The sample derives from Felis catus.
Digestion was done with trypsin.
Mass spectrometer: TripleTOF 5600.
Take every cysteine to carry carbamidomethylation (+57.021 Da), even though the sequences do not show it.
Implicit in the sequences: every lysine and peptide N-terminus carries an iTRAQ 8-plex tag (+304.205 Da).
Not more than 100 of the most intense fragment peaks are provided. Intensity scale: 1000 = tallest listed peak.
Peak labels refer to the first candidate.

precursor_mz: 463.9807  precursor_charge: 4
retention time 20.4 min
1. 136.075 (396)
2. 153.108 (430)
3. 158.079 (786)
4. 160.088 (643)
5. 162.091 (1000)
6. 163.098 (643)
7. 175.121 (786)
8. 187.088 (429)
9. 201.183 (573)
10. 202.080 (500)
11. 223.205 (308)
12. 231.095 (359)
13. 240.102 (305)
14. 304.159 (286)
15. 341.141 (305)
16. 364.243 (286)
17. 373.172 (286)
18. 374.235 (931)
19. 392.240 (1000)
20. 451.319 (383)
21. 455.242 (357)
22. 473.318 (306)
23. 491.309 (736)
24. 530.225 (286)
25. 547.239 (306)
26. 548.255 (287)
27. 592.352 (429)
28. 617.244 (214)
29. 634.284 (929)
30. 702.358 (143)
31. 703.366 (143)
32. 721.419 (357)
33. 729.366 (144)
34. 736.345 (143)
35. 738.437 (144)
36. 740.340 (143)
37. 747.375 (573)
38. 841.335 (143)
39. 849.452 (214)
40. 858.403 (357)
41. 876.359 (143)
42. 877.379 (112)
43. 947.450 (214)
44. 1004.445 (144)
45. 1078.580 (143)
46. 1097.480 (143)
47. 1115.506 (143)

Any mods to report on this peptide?
Nope.

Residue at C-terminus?
Arginine, symbol R.

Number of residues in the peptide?
14 residues.

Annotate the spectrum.
175.121 is y1 +R, 304.159 is y2 +E, 547.239 is y4 +NE, 634.284 is y5 +S, 747.375 is y6 +L, 947.450 is y8 +AE, 1004.445 is y9 +G, 392.240 is b1 +S, 491.309 is b2 +V, 592.352 is b3 +T, 849.452 is b5 +EQ, 530.225 is y4-NH3, 617.244 is y5-NH3, 729.366 is y6-H2O, 858.403 is y7-H2O, 1115.506 is y10-NH3, 364.243 is a1

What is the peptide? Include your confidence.
- SVTEQGAELSNEER [confident]

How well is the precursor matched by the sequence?
m/z calculated: 463.9852. Resulting error: -9.7 ppm.

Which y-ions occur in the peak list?
y1, y2, y4, y5, y6, y8 and y9.

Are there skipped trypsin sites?
The peptide contains none.

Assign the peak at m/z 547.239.
The annotation at m/z 547.239 is y4, which stands for the last 4 residues (NEER), charge 1+.